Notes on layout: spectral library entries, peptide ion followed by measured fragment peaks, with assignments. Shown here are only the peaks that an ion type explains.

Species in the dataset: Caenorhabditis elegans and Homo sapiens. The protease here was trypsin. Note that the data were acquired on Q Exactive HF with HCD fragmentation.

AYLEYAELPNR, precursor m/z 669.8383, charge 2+
102.056 (rel. 13) <immonium E>; 136.076 (rel. 100) <immonium Y>; 175.119 (rel. 38) <y1>; 183.149 (rel. 49) <int(LP-CO)>; 207.113 (rel. 80) <a2>; 211.144 (rel. 21) <int(LP)>; 212.103 (rel. 9) <int(PN)>; 215.140 (rel. 23) <int(LE-CO)>; 235.108 (rel. 92) <b2>; 243.134 (rel. 29) <int(LE)>;
249.161 (rel. 12) <int(YL-CO)>; 277.154 (rel. 7) <int(YL)>; 340.186 (rel. 10) <int(ELP)>; 346.141 (rel. 11) <int(EYA-H2O)>; 348.193 (rel. 17) <b3>; 364.151 (rel. 10) <int(EYA)>; 369.186 (rel. 22) <y3-NH3>; 386.215 (rel. 38) <y3>; 406.195 (rel. 10) <int(YLE)>; 499.299 (rel. 32) <y4>;
628.341 (rel. 25) <y5>; 699.379 (rel. 44) <y6>; 862.443 (rel. 67) <y7>; 973.472 (rel. 8) <y8-H2O>; 991.484 (rel. 41) <y8>; 1104.569 (rel. 24) <y9>
Confidence: 99%